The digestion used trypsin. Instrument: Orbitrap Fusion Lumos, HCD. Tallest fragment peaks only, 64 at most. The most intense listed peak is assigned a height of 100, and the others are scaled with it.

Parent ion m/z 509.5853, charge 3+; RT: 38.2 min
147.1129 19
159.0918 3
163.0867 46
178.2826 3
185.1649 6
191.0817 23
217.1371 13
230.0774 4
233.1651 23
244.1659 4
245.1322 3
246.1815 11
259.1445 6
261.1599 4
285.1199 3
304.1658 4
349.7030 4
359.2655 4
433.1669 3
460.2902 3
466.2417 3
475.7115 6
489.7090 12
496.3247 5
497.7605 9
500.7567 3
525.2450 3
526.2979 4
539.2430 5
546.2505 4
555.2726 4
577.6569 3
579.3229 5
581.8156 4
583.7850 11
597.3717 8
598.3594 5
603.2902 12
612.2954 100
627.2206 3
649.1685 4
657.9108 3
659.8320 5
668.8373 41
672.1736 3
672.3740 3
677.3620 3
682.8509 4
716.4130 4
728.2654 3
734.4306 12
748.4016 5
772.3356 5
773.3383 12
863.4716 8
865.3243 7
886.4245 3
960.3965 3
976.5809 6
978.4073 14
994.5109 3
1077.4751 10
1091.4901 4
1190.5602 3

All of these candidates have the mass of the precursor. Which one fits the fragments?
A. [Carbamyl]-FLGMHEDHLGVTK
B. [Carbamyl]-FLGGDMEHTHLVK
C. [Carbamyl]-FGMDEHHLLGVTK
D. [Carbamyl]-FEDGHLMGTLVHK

The answer is B.

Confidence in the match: 90%
Peaks accounted for: 147.1129 = y1 | 246.1815 = y2 | 359.2655 = y3 | 496.3247 = y4 | 597.3717 = y5 | 734.4306 = y6 | 863.4716 = y7 | 994.5109 = y8 | 497.7605 = y8(2+) | 555.2726 = y9(2+) | 583.7850 = y10(2+) | 612.2954 = y11(2+) | 668.8373 = y12(2+) | 191.0817 = b1 | 304.1658 = b2 | 716.4130 = y6-H2O | 603.2902 = y11-H2O(2+) | 659.8320 = y12-H2O(2+) | 163.0867 = a1 | 230.0774 = int. GGD